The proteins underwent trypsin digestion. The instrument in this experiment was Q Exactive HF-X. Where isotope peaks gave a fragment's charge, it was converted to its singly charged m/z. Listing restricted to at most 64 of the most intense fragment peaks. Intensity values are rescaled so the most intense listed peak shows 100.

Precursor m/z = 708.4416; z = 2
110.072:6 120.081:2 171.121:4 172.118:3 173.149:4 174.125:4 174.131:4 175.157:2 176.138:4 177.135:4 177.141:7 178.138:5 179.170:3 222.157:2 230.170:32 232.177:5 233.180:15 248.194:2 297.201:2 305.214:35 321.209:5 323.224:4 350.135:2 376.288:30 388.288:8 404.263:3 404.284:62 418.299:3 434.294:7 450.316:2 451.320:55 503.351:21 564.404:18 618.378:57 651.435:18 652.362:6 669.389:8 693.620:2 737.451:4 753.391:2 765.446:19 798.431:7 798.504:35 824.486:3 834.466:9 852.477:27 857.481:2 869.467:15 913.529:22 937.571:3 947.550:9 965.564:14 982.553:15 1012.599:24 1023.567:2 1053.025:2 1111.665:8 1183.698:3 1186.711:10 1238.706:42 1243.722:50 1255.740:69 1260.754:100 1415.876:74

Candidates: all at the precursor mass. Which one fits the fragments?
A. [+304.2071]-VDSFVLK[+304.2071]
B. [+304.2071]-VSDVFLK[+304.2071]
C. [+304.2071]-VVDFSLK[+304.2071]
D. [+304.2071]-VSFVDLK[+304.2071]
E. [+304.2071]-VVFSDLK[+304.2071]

Candidate C: [+304.2071]-VVDFSLK[+304.2071]. Matched b and y ion counts: 7 for A, 6 for B, 12 for C, 7 for D and 9 for E.

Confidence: 99%
Explained peaks:
y1: 451.320
y2: 564.404
y3: 651.435
y4: 798.504
y5: 913.529
y6: 1012.599
b1: 404.284
b2: 503.351
b3: 618.378
b4: 765.446
b5: 852.477
b6: 965.564
y1-NH3: 434.294
b5-H2O: 834.466
b6-H2O: 947.550
a1: 376.288
a4: 737.451
a5: 824.486
a6: 937.571
precursor: 1415.876
DFS internal: 350.135
F immonium: 120.081
intact tag: 305.214